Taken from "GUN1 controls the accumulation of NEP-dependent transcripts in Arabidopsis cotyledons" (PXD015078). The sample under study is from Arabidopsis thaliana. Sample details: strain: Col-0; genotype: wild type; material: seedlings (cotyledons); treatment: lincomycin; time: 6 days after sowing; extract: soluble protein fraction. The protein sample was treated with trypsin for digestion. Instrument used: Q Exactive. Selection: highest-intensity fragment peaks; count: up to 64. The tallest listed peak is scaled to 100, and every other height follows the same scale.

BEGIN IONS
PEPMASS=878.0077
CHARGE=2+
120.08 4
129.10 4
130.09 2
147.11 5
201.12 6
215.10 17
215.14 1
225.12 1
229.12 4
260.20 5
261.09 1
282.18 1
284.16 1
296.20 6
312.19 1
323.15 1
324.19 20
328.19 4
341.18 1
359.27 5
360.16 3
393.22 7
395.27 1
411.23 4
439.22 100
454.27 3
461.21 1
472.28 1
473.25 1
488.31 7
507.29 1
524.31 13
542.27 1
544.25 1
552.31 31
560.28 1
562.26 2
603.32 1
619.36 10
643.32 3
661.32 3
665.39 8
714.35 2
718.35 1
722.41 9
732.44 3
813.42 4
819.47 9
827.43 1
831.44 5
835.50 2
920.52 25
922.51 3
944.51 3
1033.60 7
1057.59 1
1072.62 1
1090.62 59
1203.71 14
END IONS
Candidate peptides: {"(-17.03)-QLVDLIGITSIMEVLK": "99%"}
Modified residues: cyclisation to pyroglutamate on the N-terminus
Calculated monoisotopic mass: 1753.9900 Da
Precursor mass error: +6.2 ppm
Bonds covered: 13 of 15
Order taken from the database: Q1-L2, I11-M12
Peak annotations: 147.11 is y1, 260.20 is y2, 359.27 is y3, 488.31 is y4, 732.44 is y6, 819.47 is y7, 920.52 is y8, 1033.60 is y9, 1090.62 is y10, 1203.71 is y11, 225.12 is b2, 324.19 is b3, 439.22 is b4, 552.31 is b5, 665.39 is b6, 722.41 is b7, 835.50 is b8, 129.10 is y1-H2O, 130.09 is y1-NH3, 1072.62 is y10-H2O, 296.20 is a3, 411.23 is a4, 524.31 is a5, 201.12 is internal-SI, 215.10 is internal-VD, 215.14 is internal-IT, 229.12 is internal-DL, 261.09 is internal-ME, 328.19 is internal-LVD, 360.16 is internal-MEV, 461.21 is internal-SIME, 473.25 is internal-IMEV